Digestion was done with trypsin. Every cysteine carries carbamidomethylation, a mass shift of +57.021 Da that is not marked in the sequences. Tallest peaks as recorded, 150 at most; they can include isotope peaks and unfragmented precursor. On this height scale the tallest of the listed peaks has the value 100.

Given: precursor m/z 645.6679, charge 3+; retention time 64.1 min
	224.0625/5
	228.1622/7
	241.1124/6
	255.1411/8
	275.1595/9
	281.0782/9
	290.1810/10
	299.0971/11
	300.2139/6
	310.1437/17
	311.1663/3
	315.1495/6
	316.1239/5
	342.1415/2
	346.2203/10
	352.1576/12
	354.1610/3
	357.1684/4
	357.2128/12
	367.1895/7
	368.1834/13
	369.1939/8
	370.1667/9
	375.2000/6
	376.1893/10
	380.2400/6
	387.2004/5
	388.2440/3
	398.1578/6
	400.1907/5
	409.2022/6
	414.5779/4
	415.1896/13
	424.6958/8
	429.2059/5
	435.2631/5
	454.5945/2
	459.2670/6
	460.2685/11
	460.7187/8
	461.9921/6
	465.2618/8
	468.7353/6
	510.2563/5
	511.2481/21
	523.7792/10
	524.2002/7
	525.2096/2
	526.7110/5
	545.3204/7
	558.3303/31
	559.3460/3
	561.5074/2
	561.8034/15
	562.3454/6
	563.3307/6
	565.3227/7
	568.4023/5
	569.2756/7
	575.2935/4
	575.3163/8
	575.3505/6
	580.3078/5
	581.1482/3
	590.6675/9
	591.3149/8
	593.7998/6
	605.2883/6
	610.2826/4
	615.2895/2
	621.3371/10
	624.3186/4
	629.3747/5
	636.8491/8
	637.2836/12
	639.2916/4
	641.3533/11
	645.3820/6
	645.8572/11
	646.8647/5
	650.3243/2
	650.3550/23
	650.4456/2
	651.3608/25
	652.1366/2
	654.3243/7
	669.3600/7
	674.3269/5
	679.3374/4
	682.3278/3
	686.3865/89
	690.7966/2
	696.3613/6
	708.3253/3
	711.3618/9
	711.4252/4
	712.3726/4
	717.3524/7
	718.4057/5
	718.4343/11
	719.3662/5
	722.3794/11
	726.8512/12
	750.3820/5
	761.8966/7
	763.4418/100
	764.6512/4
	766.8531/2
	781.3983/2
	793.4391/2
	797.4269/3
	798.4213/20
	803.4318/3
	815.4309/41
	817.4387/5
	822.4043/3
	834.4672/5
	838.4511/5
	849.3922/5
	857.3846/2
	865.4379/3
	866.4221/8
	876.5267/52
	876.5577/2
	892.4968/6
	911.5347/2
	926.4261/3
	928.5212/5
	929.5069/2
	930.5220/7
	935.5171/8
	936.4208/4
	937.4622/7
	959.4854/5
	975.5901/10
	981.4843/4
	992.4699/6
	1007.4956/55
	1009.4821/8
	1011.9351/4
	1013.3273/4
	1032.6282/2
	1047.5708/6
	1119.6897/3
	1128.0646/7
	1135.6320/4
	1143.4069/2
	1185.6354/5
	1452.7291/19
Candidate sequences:
1. WLIAHEDAAIEGAVNGLR (confidence 0.99)
Precursor error: -9.9 ppm
Share of listed intensity explained: 22%
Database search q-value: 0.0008
Measured neutral mass: 1933.982 Da
Order taken from the database: W1-I3, A4-E6, D7-A8, N15-R18
Assigned peaks:
ion	m/z
y4	459.2670
b8++	468.7353
y5	558.3303
y6	629.3747
y7-NH3	669.3600
y7	686.3865
y14-H2O++	717.3524
b6	750.3820
y15++	761.8966
y8-H2O	797.4269
y8-NH3	798.4213
y8	815.4309
y9	928.5212
b9	1007.4956
y12	1185.6354